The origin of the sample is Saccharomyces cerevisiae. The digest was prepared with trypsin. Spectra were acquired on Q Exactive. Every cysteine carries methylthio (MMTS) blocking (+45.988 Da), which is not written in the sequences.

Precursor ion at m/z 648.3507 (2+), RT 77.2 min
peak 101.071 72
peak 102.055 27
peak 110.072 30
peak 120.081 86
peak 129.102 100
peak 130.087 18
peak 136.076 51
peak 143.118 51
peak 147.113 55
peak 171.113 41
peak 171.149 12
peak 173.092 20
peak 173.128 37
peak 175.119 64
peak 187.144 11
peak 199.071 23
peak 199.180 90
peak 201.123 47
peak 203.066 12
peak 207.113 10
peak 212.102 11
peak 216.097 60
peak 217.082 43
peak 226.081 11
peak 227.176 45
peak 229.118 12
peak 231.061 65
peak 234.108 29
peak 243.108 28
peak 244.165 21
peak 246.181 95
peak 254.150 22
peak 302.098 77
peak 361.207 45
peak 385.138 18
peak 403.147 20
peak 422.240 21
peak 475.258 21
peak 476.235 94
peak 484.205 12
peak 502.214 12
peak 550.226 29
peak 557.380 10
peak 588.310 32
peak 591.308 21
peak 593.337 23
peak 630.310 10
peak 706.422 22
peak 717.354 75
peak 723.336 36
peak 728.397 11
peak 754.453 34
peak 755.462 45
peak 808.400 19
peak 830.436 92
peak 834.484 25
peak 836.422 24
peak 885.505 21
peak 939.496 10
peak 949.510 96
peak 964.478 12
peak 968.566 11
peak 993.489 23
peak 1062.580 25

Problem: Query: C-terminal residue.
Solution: S, serine.

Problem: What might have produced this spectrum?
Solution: ILTQHLQDLQS - 99%

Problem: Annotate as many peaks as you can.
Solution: imm(Q) (101.071), imm(H) (110.072), a2 (199.180), y2-H2O (216.097), y2-NH3 (217.082), b2 (227.176), y2 (234.108), b8^2 (475.258), y8-NH3^2 (476.235), b5 (593.337), b6 (706.422), b7 (834.484), b8 (949.510), b9 (1062.580)